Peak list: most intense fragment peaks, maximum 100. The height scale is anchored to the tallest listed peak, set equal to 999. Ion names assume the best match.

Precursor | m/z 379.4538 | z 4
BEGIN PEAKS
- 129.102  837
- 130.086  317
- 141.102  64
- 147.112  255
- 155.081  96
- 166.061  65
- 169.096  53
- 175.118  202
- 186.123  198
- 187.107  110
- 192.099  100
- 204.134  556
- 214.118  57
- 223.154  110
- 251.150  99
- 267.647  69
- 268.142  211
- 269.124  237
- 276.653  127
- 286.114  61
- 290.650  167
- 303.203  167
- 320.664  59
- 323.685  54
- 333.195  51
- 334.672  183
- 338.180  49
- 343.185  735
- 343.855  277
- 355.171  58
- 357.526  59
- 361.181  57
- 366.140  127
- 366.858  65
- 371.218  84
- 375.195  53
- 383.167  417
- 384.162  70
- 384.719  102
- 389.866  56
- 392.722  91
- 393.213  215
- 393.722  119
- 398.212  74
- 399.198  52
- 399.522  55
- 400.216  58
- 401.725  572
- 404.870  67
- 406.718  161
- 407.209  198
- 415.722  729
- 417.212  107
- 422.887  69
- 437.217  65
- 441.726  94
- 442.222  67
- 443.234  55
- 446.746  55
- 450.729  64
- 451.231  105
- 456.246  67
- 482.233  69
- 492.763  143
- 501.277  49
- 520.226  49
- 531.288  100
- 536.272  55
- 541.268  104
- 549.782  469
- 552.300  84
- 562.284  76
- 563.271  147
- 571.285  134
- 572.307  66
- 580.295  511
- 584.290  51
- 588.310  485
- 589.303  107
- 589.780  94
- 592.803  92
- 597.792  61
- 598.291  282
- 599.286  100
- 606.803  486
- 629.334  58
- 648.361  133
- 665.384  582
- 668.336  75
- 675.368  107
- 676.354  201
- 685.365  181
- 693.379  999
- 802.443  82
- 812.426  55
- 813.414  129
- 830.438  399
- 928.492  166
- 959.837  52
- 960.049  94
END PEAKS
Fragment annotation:
| m/z | ion |
|---|---|
| 129.102 | y1-H2O |
| 130.086 | y1-NH3 |
| 147.112 | y1 |
| 155.081 | internal-PG |
| 186.123 | y2-H2O |
| 187.107 | y2-NH3 |
| 204.134 | y2 |
| 214.118 | internal-NV |
| 223.154 | internal-HI-CO |
| 251.150 | internal-HI |
| 268.142 | b2-NH3 |
| 269.124 | internal-PGN |
| 286.114 | internal-GNN |
| 290.650 | b5^2 |
| 303.203 | y3 |
| 334.672 | y7-NH3^2 |
| 343.185 | y7^2 |
| 366.858 | b10^3 |
| 375.195 | precursor-NH3^4 |
| 383.167 | internal-PGNN |
| 400.216 | y4-NH3 |
| 404.870 | b11^3 |
| 406.718 | b7-H2O^2 |
| 407.209 | b7-NH3^2 |
| 415.722 | b7^2 |
| 443.234 | b4 |
| 482.233 | internal-PGNNV |
| 492.763 | b9^2 |
| 531.288 | y5 |
| 541.268 | b10-NH3^2 |
| 549.782 | b10^2 |
| 552.300 | a5 |
| 562.284 | b5-H2O |
| 563.271 | b5-NH3 |
| 571.285 | y6-NH3 |
| 580.295 | b5 |
| 588.310 | y6 |
| 597.792 | b11-H2O^2 |
| 598.291 | b11-NH3^2 |
| 606.803 | b11^2 |
| 665.384 | a6 |
| 668.336 | y7-NH3 |
| 675.368 | b6-H2O |
| 676.354 | b6-NH3 |
| 685.365 | y7 |
| 693.379 | b6 |
| 802.443 | a7 |
| 812.426 | b7-H2O |
| 813.414 | b7-NH3 |
| 830.438 | b7 |
Top hit: QRGTHIHPGNNVGK [very high]
Mods: none
Formula: C63H103N25O19
Monoisotopic mass: 1513.7862 Da
Precursor error: -0.1 ppm
Matched intensity: 72%
Protein's organism: Enterocloster citroniae
Observed mass: 1513.786 Da
Order not fixed by the main ion series: Q1-T4

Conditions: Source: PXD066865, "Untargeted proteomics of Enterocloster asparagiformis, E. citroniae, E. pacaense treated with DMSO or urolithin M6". Conditions of this sample: material: cell lysate; treatment: vehicle (DMSO); time: 4 h. Enzyme used for proteolysis: trypsin. The measurements were made on Orbitrap Fusion.